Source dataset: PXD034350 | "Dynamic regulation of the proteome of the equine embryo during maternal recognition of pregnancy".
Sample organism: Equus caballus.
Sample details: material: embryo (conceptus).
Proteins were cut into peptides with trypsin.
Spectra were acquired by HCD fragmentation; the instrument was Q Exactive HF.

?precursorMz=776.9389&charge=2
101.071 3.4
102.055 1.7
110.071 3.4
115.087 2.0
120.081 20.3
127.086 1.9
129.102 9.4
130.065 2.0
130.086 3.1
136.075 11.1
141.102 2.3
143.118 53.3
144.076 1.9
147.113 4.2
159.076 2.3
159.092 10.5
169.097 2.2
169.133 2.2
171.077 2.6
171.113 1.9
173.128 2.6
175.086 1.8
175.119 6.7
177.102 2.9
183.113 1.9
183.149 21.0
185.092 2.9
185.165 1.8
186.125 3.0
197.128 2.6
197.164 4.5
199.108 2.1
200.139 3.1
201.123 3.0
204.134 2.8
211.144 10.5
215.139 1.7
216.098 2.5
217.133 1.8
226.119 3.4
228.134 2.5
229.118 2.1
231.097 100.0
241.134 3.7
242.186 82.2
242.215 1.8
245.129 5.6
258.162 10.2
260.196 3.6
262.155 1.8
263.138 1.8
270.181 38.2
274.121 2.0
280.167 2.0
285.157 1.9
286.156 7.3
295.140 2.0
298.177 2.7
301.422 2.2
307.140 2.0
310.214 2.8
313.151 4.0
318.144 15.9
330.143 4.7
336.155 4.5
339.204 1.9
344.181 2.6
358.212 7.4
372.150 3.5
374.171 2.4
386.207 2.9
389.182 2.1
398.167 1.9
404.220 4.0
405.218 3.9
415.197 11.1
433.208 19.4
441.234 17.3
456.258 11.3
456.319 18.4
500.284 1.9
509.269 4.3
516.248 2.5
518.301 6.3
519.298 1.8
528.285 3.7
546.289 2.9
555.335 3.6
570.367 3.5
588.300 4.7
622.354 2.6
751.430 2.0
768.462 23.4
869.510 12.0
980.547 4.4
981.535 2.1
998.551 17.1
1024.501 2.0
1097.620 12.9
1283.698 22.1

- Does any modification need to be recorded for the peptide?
  Yes, as follows: carbamidomethylation on the N-terminus.

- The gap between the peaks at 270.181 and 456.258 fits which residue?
  The residue matching the gap of 186.077 is tryptophan (W), residue mass 186.079.

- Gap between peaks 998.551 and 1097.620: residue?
  The step is 99.069; valine (V) has residue mass 99.068 and matches it.

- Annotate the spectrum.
  - 102.055: Imm-E
- 129.102: y1-H2O
- 130.086: y1-NH3
- 143.118: a1
- 147.113: y1
- 159.092: Imm-W
- 169.133: PV-CO internal
- 171.113: b1
- 197.128: PV internal
- 199.108: TP internal
- 201.123: VE-CO internal
- 216.098: TN internal
- 229.118: VE internal
- 231.097: ET internal
- 242.186: a2
- 258.162: VW-CO internal
- 260.196: y2
- 270.181: b2
- 286.156: VW internal
- 295.140: PTN-H2O internal
- 310.214: PVL internal
- 313.151: PTN internal
- 415.197: WVE internal
- 456.258: b3
- 456.319: y4
- 509.269: PTNPV internal
- 516.248: WVET internal
- 555.335: b4
- 570.367: y5
- 622.354: PTNPVL internal
- 751.430: y7-NH3
- 768.462: y7
- 869.510: y8
- 980.547: y9-H2O
- 981.535: y9-NH3
- 998.551: y9
- 1097.620: y10
- 1283.698: y11

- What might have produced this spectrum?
  [Carbamidomethyl]-LVWVETPTNPVLK - very likely

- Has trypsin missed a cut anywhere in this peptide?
  Missed cleavages: none.

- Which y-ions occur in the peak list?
  y1, y2, y4, y5, y7, y8, y9, y10 and y11.

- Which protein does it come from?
  Cystathionine gamma-lyase (CTH, A0A9L0R180), residues 180 to 192.